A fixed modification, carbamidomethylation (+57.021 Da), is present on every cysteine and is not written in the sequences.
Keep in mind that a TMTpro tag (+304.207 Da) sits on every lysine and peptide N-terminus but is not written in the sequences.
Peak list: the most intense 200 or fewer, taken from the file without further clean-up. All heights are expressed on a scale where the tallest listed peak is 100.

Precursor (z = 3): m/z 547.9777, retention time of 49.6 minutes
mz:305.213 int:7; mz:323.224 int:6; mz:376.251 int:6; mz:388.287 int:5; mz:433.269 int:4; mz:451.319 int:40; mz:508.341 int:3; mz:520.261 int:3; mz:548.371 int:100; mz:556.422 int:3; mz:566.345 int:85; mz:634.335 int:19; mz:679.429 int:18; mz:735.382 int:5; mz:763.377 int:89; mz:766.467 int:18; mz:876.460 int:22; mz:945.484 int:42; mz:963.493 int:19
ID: AEEELSIDK
Probability: 99%
Modified residues: only the fixed ones; Chemical formula: C59[13C]14H122N12[15N]4O25; Monoisotopic mass: 1640.9118 Da; Precursor mass error: -0.3 ppm; Share of listed intensity explained: 75%; Cleavages seen: 7 of 8; Species: Homo sapiens; Neutral mass: 1640.911 Da
Marked peaks: y1 (451.319); y2 (566.345); y3 (679.429); y4 (766.467); b1 (376.251); b3 (634.335); b4 (763.377); b5 (876.460); b6 (963.493); b6-H2O (945.484); a4 (735.382); cleaved tag (305.213)

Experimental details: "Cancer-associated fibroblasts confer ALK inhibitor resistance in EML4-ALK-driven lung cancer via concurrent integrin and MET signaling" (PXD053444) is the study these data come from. Material from Homo sapiens was analysed. The sample: run type: fraction series; extract: whole proteome (no phospho-enrichment); tmt channels: vehicle (DMSO) or ALK inhibitor (AL1), monoculture or coculture with fibroblasts, 4 replicates each; fraction: 06. For digestion, trypsin was used. The data come from Q Exactive.